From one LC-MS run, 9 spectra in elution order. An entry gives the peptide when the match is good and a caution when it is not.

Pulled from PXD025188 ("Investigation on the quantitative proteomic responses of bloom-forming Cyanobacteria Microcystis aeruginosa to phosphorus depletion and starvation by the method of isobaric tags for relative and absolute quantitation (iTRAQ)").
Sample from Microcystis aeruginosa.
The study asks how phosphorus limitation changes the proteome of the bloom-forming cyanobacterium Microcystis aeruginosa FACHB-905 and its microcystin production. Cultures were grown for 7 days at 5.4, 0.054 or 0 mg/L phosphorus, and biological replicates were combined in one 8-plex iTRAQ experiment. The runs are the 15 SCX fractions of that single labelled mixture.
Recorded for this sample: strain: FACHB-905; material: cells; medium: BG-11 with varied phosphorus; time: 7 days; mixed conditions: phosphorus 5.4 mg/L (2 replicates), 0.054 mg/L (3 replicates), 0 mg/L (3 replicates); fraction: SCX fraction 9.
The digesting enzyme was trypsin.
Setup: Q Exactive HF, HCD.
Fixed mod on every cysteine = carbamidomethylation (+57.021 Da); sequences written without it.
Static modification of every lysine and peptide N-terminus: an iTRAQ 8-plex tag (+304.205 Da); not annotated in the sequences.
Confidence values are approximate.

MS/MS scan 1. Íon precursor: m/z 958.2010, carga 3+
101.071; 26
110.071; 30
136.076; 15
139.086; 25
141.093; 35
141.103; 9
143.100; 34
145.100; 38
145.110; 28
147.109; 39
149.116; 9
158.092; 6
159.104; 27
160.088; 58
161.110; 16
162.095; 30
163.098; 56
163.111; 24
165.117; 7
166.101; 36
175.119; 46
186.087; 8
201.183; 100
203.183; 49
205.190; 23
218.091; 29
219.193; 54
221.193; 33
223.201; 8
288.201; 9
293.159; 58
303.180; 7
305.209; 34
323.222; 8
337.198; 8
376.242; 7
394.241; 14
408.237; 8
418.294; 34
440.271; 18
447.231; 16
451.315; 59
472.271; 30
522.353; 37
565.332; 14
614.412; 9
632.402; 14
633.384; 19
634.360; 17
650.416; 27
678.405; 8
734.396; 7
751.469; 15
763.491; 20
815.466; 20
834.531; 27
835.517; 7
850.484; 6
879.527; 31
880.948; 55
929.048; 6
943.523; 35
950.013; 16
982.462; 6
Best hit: IM[+15.9949]IHQPLGGAQGQASDIAIQAK isolated at M+1, uncertain; alternatively IM[+15.9949]IHQPLGGAQ[+0.9840]GQASDIAIQAK, outside chance
Fragment assignments under the best match:
mz,ion
451.32,y1
522.35,y2
650.42,y3
763.49,y4
834.53,y5
418.29,b1
565.33,b2
678.41,b3
815.47,b4
408.24,b4²⁺
943.52,b5
472.27,b5²⁺
634.36,b9²⁺
632.40,y3-H2O
633.38,y3-NH3
614.41,b3-CH4SO
751.47,b4-CH4SO
879.53,b5-CH4SO
186.09,int GGA
101.07,imm. Q
110.07,imm. H
305.21,cleaved tag

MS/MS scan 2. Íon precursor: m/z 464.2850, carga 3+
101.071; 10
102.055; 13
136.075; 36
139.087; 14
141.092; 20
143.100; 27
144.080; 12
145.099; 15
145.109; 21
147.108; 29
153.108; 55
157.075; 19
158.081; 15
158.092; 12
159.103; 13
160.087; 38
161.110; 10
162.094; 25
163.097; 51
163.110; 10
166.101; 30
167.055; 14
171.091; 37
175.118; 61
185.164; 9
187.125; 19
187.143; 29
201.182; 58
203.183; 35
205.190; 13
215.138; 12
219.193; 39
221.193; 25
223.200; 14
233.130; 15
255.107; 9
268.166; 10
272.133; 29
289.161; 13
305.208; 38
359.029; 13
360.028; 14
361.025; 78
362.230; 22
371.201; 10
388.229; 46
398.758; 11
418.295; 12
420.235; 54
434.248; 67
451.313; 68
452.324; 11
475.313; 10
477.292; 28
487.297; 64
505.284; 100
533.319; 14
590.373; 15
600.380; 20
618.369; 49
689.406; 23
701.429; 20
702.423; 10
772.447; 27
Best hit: EALATLVVNR isolated at M+1, secure
Chemical formula: C54[13C]7H108N17[15N]O18
Monoisotopic mass: 1388.8294 Da
Bonds covered: 8 of 9
Fragment assignments:
mz,ion
175.12,y1
289.16,y2
388.23,y3
487.30,y4
600.38,y5
701.43,y6
434.25,b1
618.37,b3
689.41,b4
158.09,y1-NH3
272.13,y2-NH3
371.20,y3-NH3
772.45,b5-H2O
477.29,a2
590.37,a3
102.06,imm. E

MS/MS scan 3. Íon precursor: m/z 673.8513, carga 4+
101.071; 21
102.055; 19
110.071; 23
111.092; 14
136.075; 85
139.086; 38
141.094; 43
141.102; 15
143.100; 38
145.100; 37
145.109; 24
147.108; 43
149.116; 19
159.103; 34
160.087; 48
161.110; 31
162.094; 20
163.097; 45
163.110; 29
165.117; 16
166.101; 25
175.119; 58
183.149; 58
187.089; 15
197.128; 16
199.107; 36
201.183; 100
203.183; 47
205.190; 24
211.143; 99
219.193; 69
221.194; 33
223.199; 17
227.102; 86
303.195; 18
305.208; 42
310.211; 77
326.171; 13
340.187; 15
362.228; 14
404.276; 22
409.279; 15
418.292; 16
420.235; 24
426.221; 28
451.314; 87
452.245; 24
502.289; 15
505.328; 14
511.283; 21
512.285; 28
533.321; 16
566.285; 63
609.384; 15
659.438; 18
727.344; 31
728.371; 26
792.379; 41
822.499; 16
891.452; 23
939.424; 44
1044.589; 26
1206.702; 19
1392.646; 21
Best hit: M[+15.9949]NPEVPLVVPEINPDSVDNHR isolated at M+1, probable
Chemical formula: C109[13C]7H187N32[15N]O38S
Monoisotopic mass: 2690.3641 Da
Bonds covered: 9 of 20
Fragment assignments:
mz,ion
175.12,y1
426.22,y3
727.34,y6
939.42,y8
1392.65,y12
452.25,b1
566.29,b2
792.38,b4
891.45,b5
502.29,b2-CH4SO
102.06,imm. E
110.07,imm. H

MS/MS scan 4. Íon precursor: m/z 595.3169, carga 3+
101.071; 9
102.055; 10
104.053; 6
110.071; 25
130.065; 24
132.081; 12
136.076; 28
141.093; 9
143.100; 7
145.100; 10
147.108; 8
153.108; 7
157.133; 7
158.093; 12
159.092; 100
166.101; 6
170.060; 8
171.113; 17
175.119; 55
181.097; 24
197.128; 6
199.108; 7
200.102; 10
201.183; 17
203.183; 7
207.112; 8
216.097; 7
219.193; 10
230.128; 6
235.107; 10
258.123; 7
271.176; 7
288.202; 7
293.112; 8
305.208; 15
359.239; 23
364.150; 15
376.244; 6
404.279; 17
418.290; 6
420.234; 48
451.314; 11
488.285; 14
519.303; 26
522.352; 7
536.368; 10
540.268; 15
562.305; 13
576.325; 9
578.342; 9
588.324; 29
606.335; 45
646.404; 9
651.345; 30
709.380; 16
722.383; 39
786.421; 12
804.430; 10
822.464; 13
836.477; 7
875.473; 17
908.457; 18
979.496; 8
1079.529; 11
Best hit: DVSPTAWAYEALR isolated at M+1, secure
Chemical formula: C74[13C]7H123N20[15N]O24
Monoisotopic mass: 1781.9255 Da
Bonds covered: 11 of 12
Fragment assignments:
mz,ion
175.12,y1
288.20,y2
359.24,y3
488.29,y4
651.35,y5
722.38,y6
908.46,y7
979.50,y8
420.23,b1
519.30,b2
606.34,b3
804.43,b5
875.47,b6
158.09,y1-NH3
271.18,y2-NH3
588.32,b3-H2O
786.42,b5-H2O
578.34,a3
171.11,int PT-CO
181.10,int PT-H2O
199.11,int PT
207.11,int AY-CO
230.13,int AW-CO
235.11,int AY
258.12,int AW
293.11,int YE
364.15,int AYE
102.06,imm. E
136.08,imm. Y
159.09,imm. W

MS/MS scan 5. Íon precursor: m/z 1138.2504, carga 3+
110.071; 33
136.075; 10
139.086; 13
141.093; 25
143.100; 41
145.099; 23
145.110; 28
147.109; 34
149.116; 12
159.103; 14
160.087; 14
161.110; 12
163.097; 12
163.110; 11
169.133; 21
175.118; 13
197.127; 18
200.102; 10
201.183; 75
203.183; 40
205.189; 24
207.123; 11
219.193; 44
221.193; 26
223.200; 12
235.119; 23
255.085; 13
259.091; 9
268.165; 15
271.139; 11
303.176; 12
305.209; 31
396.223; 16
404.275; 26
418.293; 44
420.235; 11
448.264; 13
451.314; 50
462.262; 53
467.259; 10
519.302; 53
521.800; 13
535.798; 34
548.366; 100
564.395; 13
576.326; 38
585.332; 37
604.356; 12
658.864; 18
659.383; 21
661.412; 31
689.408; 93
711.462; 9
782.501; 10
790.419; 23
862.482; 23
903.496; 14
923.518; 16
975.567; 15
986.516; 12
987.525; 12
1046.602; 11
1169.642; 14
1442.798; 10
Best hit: LGEGEITISVEEN[+0.9840]ENDEEHSLAFLK isolated at M+1, uncertain; alternatively LGEGEITISVEENEN[+0.9840]DEEHSLAFLK isolated at M+1, outside chance
Fragment assignments under the best match:
mz,ion
451.31,y1
564.40,y2
711.46,y3
782.50,y4
418.29,b1
604.36,b3
790.42,b5
903.50,b6
110.07,imm. H
305.21,cleaved tag

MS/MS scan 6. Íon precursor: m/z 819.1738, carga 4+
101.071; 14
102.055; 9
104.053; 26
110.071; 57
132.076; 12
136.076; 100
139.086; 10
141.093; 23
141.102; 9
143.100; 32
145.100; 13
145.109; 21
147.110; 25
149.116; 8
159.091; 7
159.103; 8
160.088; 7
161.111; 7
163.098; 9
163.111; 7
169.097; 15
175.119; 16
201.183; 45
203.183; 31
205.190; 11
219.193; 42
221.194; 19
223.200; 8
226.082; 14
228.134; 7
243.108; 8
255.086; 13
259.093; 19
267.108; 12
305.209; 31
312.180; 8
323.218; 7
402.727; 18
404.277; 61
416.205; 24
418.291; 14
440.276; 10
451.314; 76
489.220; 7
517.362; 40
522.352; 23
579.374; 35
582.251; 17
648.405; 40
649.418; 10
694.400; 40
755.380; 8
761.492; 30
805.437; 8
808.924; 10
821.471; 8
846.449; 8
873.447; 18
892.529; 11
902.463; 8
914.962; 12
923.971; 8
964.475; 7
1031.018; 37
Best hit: VIMLMGSGGETVHETVDYLNQN[+0.9840]GAK isolated at M+1, probable
Chemical formula: C127[13C]14H230N36[15N]2O46S2
Monoisotopic mass: 3271.6678 Da
Bonds covered: 13 of 24
Fragment assignments:
mz,ion
451.31,y1
522.35,y2
579.37,y3
694.40,y4
404.28,b1
517.36,b2
648.41,b3
761.49,b4
892.53,b5
808.92,b13²⁺
873.45,b14²⁺
923.97,b15²⁺
1031.02,b17²⁺
805.44,y5-NH3
914.96,b15-H2O²⁺
228.13,int LN
243.11,int NQ
267.11,int HE
101.07,imm. Q
102.06,imm. E
104.05,imm. M
110.07,imm. H
136.08,imm. Y
305.21,cleaved tag

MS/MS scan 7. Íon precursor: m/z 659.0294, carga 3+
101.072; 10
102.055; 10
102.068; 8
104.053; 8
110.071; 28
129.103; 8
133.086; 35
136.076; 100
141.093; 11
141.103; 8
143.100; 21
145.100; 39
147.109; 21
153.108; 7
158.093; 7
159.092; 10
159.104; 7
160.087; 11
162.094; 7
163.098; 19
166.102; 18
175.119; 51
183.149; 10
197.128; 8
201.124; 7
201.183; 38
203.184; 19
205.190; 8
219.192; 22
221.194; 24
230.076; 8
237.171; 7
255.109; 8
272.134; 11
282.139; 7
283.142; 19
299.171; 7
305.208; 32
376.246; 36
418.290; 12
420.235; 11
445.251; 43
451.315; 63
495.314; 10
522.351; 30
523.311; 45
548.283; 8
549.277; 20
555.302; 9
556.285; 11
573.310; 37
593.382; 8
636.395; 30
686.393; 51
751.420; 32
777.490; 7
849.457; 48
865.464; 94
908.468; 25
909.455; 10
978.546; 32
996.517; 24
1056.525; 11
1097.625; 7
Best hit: AFLDNLFYLQGVNR isolated at M+1, secure
Chemical formula: C85[13C]7H140N23[15N]O24
Monoisotopic mass: 1973.0678 Da
Bonds covered: 11 of 13
Fragment assignments:
mz,ion
175.12,y1
445.25,y4
573.31,y5
686.39,y6
849.46,y7
996.52,y8
555.30,y9²⁺
376.25,b1
523.31,b2
636.40,b3
751.42,b4
865.46,b5
978.55,b6
158.09,y1-NH3
272.13,y2-NH3
556.29,y5-NH3
495.31,a2
230.08,int DN
299.17,int LQG
101.07,imm. Q
136.08,imm. Y
305.21,cleaved tag

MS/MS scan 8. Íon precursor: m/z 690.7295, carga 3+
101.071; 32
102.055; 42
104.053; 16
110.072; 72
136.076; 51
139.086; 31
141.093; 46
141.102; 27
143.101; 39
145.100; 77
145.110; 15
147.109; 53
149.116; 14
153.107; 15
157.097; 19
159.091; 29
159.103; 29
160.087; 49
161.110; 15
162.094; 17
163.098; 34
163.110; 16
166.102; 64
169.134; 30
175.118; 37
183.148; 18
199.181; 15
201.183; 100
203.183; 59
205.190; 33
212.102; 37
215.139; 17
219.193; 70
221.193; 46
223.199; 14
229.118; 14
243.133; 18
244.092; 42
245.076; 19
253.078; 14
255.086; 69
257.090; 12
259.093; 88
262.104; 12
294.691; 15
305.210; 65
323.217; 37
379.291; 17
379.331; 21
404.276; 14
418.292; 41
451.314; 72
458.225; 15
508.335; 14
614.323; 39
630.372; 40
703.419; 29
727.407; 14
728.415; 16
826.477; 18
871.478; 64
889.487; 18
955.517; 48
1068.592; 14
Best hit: PLDTASILEVLRPVQD, secure
Chemical formula: C85[13C]7H156N23[15N]O29
Monoisotopic mass: 2069.1675 Da
Bonds covered: 9 of 15
Fragment assignments:
mz,ion
262.10,y2
458.23,y4
614.32,y5
727.41,y6
826.48,y7
955.52,y8
1068.59,y9
630.37,b3
889.49,b6
244.09,y2-H2O
245.08,y2-NH3
871.48,b6-H2O
101.07,imm. Q
102.06,imm. E
305.21,cleaved tag

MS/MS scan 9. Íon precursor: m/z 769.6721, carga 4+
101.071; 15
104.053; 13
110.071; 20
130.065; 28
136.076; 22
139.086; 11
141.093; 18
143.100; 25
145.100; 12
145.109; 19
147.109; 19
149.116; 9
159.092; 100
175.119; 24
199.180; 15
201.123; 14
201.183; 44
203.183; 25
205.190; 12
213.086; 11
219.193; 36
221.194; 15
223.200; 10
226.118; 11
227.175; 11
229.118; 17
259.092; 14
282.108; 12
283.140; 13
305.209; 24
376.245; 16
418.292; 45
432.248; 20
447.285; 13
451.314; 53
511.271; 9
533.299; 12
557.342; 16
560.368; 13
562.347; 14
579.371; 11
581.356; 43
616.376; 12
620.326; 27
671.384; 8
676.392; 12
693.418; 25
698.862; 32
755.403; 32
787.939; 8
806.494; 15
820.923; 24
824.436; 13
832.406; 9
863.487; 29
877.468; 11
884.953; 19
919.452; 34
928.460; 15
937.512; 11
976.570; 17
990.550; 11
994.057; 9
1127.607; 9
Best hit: AALMGELHGPDLMQSWLLLN[+0.9840]QK isolated at M+1, probable
Chemical formula: C124[13C]14H224N34[15N]2O38S2
Monoisotopic mass: 3073.6554 Da
Bonds covered: 13 of 21
Fragment assignments:
mz,ion
451.31,y1
579.37,y2
376.25,b1
447.29,b2
560.37,b3
877.47,b6
990.55,b7
1127.61,b8
698.86,b11²⁺
755.40,b12²⁺
820.92,b13²⁺
884.95,b14²⁺
928.46,b15²⁺
562.35,y2-NH3
676.39,y3-H2O
937.51,y13-NH3²⁺
919.45,b15-H2O²⁺
101.07,imm. Q
104.05,imm. M
110.07,imm. H
159.09,imm. W
305.21,cleaved tag